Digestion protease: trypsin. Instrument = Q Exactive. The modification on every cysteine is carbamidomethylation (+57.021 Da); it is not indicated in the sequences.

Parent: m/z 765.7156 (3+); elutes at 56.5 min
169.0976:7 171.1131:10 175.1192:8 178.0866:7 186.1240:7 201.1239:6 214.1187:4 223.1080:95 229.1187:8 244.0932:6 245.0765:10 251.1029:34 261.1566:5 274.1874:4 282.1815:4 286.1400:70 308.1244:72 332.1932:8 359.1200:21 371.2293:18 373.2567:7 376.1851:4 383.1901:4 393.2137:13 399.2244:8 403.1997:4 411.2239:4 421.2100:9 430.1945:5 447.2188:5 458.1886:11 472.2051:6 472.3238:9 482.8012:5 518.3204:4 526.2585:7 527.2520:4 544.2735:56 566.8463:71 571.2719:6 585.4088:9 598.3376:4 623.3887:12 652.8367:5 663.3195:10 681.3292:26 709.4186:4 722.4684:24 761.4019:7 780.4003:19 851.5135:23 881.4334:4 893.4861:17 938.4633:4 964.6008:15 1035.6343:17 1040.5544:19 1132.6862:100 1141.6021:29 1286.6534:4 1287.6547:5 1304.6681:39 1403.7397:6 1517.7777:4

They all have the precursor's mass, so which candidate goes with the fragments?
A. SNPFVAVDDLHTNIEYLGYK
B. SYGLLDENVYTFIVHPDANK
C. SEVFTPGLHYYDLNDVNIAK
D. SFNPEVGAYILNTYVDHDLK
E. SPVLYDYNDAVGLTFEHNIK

Candidate B: SYGLLDENVYTFIVHPDANK.

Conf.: confident, 99%
Identified fragments: 171.1131 is int(GL), 186.1240 is int(NV-CO), 201.1239 is int(LD-CO), 214.1187 is int(NV), 223.1080 is a2, 229.1187 is int(LD), 244.0932 is int(EN), 245.0765 is int(DE), 251.1029 is b2, 261.1566 is y2, 308.1244 is b3, 332.1932 is y3, 359.1200 is int(DEN), 393.2137 is a4, 399.2244 is int(GLLD), 403.1997 is b4-H2O, 421.2100 is b4, 430.1945 is y4-NH3, 447.2188 is y4, 458.1886 is int(DENV), 472.2051 is int(LDEN), 526.2585 is y5-H2O, 527.2520 is y5-NH3, 544.2735 is y5, 652.8367 is y11^2, 663.3195 is y6-H2O, 681.3292 is y6, 780.4003 is y7, 881.4334 is y15^2, 893.4861 is y8, 1040.5544 is y9, 1141.6021 is y10, 1286.6534 is y11-H2O, 1287.6547 is y11-H2O iso1, 1304.6681 is y11, 1403.7397 is y12, 1517.7777 is y13